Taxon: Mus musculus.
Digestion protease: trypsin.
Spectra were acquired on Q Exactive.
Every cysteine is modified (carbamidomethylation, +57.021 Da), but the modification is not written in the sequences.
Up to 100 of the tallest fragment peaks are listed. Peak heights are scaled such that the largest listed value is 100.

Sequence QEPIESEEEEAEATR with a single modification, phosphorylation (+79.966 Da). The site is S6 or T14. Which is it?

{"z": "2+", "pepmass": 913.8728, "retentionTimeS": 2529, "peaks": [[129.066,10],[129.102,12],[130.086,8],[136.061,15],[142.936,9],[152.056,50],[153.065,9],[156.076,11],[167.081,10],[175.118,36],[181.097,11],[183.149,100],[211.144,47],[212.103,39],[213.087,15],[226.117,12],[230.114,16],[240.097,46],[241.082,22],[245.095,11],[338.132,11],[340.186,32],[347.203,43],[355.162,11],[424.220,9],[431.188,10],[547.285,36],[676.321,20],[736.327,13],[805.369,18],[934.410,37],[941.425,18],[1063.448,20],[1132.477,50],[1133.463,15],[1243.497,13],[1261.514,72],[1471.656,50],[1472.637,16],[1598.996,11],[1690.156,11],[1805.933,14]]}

Looking at y3 at 347.203, y5 at 547.285 and y8 at 934.410, the match is with S6, not with T14. Site: S6. Peptide: QEPIES[Phospho]EEEEAEATR.

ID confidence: 0.99
Peak assignments: int(PI-CO) = 183.149, y11-H3PO4 = 1261.514, y10-H3PO4 = 1132.477, y13-H3PO4 = 1471.656, int(PI) = 211.144, b2-H2O = 240.097, y3 = 347.203, y8 = 934.410, y1 = 175.118, y5 = 547.285, int(EPI) = 340.186, b2-NH3 = 241.082, y6 = 676.321, y9 = 1063.448, y7 = 805.369, a2 = 230.114, y13-H3PO4^2+ = 736.327, b3-NH3 = 338.132, b3 = 355.162